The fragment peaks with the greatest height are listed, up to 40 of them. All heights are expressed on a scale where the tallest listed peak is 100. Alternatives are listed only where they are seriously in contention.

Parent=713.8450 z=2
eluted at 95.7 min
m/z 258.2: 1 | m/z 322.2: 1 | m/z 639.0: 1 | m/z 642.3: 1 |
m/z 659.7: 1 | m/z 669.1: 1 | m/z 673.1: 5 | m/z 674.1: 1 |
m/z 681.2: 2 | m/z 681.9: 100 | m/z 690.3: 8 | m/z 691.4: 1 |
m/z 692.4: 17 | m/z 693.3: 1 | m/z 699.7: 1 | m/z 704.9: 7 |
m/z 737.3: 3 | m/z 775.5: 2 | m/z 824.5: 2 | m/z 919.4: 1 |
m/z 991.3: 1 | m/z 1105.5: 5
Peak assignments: y2 +M(ox)R = 322.2, y6 = 737.3, b4 = 690.3, b6 +QT = 919.4, b8 +GE = 1105.5, parent-H2O^2 = 704.9, b4 13C = 691.4
Candidates: {"(tmt)-TLMDQTGEM(ox)R": "likely"}
Precursor neutral mass: 1425.675 Da

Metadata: The biological material was derived from Rattus norvegicus. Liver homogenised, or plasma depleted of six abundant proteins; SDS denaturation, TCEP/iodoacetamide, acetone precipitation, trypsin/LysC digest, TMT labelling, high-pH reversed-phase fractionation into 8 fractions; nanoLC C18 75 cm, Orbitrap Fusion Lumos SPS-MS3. Experimental condition: strain: Han Wistar (RjHan:WI); time: 12 weeks on diet; diet: CDAA and CSAA animals mixed in one TMT plex. Proteolytic enzyme: trypsin. Instrument: Orbitrap Fusion Lumos (fragmentation by CID). Fragment tolerance: 0.5 m/z.